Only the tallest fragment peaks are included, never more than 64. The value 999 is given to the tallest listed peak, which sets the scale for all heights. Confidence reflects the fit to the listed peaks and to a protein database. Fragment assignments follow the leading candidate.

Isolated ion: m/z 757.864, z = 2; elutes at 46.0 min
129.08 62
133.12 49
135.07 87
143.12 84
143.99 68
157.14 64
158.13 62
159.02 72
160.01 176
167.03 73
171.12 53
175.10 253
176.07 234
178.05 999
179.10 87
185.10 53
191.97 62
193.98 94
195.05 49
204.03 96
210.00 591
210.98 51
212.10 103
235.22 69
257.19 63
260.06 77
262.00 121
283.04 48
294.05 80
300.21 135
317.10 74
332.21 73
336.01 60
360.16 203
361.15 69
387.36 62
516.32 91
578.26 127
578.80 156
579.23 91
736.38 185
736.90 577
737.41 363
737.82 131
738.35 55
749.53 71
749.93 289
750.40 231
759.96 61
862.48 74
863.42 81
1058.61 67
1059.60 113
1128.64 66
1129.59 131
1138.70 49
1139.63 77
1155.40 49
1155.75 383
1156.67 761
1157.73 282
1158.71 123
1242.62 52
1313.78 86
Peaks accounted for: {"175.10": "y(1)", "387.36": "y(3)", "516.32": "y(4)", "862.48": "y(7)", "1058.61": "y(9)", "1155.75": "y(10)", "578.26": "y(10)++", "204.03": "b(1)", "360.16": "b(2)", "1128.64": "b(9)", "157.14": "y(1)-H2O", "257.19": "y(2)-NH3", "1138.70": "y(10)-NH3", "332.21": "a(2)", "361.15": "b(2) iso1"}
Best hit: [+43.0058]-C[+57.0215]RPPVGC[+57.0215]EELVR, 85%
Intensity explained: 18%
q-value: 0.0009
Residues whose order the peaks leave open: P4-V5, G6-E8, L10-V11

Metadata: Enzymatic digestion was performed using trypsin. Fragmentation method: HCD. The fragment scans are low resolution (about ±0.5 m/z).